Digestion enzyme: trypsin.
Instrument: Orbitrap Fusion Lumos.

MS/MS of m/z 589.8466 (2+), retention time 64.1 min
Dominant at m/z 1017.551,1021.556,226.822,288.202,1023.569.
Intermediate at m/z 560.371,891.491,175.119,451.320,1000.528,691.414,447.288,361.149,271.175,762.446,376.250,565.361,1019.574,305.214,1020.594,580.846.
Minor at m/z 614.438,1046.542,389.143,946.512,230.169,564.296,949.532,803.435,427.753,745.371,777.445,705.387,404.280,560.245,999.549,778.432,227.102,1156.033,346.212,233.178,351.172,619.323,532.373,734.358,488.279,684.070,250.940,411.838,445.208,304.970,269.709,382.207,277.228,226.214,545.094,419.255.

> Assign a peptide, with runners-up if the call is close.
(tmtpro)-AAIMAEIR - 0.99

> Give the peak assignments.
175.12 → y1
271.18 → y2-NH3
288.20 → y2
305.21 → tag ion
376.25 → b1
445.21 → int(IMAE)
447.29 → b2
488.28 → y4
532.37 → a3
560.37 → b3
580.85 → parent-H2O++
619.32 → y5
691.41 → b4
762.45 → b5
803.44 → y7
891.49 → b6

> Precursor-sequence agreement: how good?
Since the calculated m/z is 589.8480, the error works out to -2.3 ppm.

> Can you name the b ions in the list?
b1, b2, b3, b4, b5 and b6.

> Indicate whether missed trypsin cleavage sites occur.
None present.